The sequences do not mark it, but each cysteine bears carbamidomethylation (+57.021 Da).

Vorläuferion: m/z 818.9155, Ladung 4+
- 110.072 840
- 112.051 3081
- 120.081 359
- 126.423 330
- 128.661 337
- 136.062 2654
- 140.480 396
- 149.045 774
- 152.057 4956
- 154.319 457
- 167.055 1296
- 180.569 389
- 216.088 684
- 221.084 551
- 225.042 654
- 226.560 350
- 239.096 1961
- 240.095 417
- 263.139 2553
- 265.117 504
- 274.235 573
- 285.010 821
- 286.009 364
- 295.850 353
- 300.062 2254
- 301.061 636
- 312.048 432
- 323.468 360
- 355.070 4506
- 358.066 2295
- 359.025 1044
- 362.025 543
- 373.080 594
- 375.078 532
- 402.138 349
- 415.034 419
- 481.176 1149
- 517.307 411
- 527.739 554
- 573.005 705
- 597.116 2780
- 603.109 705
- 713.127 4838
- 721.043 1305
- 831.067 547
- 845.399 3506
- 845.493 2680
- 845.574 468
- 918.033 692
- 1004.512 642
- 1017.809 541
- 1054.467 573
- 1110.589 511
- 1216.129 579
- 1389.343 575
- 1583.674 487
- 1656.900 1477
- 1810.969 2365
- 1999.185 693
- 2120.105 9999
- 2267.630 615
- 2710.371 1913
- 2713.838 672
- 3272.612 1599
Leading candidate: MNFRPGVLSSRQLGLPGPPDVPDHAAYHPF - 60% or none of these - 40%
Precursor neutral mass: 3271.633 Da
Ions assigned: 110.072: imm. H, 120.081: imm. F, 263.139: y2, 527.739: y9++, 1054.467: y9, 1216.129: b23++, 1656.900: b15, 1810.969: b17, 2120.105: b20, 2710.371: b26

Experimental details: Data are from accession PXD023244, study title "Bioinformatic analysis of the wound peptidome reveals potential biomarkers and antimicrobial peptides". Sample source (organism): Homo sapiens. The study characterizes the low molecular weight peptidome of human wound fluids (sterile acute drainage fluid after mastectomy, and dressing fluid from non-infected and infected facial skin graft wounds) to find biomarkers and antimicrobial peptides. The sample: material: wound fluid; method: Q Exactive HF-X, label free, data-dependent acquisition. Protease for the digest: trypsin.